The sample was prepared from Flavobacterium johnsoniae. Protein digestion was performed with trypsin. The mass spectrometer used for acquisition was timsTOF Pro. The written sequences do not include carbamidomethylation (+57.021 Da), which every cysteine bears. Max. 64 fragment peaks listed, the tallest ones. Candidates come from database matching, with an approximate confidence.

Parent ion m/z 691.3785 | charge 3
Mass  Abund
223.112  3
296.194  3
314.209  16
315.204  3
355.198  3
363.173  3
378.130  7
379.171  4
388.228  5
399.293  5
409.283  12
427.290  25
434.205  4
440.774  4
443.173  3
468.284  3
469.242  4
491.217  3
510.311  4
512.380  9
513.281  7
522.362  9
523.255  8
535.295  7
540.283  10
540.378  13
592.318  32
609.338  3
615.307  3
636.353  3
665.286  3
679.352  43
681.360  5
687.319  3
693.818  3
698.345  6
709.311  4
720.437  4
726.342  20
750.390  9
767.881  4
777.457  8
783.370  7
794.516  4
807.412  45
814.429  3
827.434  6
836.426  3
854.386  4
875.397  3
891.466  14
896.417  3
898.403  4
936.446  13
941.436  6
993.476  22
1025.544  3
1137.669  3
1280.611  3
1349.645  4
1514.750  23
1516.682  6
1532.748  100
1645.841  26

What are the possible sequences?
SILLLPGVTNAGEGASGFNVR
Certainty: confident

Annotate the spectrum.
296.194 (b3-H2O); 314.209 (b3); 355.198 (int. PGVT); 388.228 (y3); 409.283 (b4-H2O); 427.290 (b4); 469.242 (int. PGVTN); 512.380 (a5); 522.362 (b5-H2O); 535.295 (y4); 540.378 (b5); 592.318 (y5); 679.352 (y6); 750.390 (y7); 807.412 (y8); 814.429 (y17-H2O^2); 936.446 (y9); 993.476 (y10); 1514.750 (y16-H2O); 1532.748 (y16); 1645.841 (y17)